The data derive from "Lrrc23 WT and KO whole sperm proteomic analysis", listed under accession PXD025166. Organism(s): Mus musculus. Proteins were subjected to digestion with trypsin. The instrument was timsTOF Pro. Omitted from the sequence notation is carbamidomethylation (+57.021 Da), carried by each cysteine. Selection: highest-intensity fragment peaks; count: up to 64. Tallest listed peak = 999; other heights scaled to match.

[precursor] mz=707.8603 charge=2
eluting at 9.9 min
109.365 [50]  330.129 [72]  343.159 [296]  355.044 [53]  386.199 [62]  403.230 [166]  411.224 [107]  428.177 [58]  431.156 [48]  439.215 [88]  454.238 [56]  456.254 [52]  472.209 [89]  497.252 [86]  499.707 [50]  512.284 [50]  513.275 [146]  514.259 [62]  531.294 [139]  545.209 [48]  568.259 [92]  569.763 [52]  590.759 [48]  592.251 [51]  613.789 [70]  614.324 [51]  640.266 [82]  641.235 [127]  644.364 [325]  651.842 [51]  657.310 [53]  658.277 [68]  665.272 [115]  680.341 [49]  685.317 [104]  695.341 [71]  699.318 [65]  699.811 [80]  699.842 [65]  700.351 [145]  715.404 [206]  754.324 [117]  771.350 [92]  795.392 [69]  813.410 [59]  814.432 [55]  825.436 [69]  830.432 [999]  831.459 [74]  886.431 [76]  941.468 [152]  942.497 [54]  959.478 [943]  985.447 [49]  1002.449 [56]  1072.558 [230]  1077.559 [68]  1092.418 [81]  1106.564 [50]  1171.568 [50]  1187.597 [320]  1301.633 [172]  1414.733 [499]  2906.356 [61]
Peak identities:
* 343.159 = b3
* 439.215 = b4-NH3
* 456.254 = b4
* 795.392 = b7-H2O
* 813.410 = b7
* 941.468 = y8-H2O
* 959.478 = y8
* 1072.558 = y9
* 1187.597 = y10
* 1301.633 = y11
Matches:
* INDILDENEALR (0.90)
Mods: none
Calculated monoisotopic mass: 1413.7100 Da
Protein match: Centrosomal protein of 290 kDa (Cep290, Q6A078)
Taxon: Mus musculus
Neutral mass: 1413.706 Da
Residues whose order the peaks leave open: L5-E7, N8-R12